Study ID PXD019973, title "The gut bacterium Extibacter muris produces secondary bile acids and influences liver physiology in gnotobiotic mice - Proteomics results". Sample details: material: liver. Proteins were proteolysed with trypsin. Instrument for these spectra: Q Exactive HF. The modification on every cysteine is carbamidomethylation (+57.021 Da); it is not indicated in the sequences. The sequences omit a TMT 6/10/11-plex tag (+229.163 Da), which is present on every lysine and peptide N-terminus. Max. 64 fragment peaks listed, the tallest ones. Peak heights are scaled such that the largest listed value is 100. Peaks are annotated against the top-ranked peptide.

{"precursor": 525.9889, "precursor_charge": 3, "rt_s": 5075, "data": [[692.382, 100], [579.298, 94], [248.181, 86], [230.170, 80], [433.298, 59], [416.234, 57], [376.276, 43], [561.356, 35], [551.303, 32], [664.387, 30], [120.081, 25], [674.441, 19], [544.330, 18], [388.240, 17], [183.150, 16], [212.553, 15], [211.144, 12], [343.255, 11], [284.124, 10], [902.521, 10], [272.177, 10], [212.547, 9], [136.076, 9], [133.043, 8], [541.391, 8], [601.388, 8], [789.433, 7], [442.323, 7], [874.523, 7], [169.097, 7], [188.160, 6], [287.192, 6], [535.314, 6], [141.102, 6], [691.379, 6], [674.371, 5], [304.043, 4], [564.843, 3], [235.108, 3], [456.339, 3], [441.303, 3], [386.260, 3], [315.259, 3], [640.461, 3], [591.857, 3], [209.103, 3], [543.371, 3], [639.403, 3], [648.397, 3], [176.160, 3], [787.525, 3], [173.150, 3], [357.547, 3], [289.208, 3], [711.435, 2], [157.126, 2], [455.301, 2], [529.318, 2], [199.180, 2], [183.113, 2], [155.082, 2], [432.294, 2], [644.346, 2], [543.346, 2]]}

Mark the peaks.
376.276 (y1) | 433.298 (y2) | 561.356 (y3) | 674.441 (y4) | 787.525 (y5) | 287.192 (b1) | 416.234 (b2) | 579.298 (b3) | 692.382 (b4) | 789.433 (b5) | 902.521 (b6) | 543.346 (y3-H2O) | 544.330 (y3-NH3) | 674.371 (b4-H2O) | 388.240 (a2) | 551.303 (a3) | 664.387 (a4) | 874.523 (a6) | 183.150 (LP-CO internal) | 211.144 (LP internal) | 136.076 (immonium Y) | 230.170 (whole tag)

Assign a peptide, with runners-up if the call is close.
GEYLPLLQGK
P(correct): 99%

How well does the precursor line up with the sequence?
The error is +0.7 ppm relative to the theoretical m/z of 525.9885.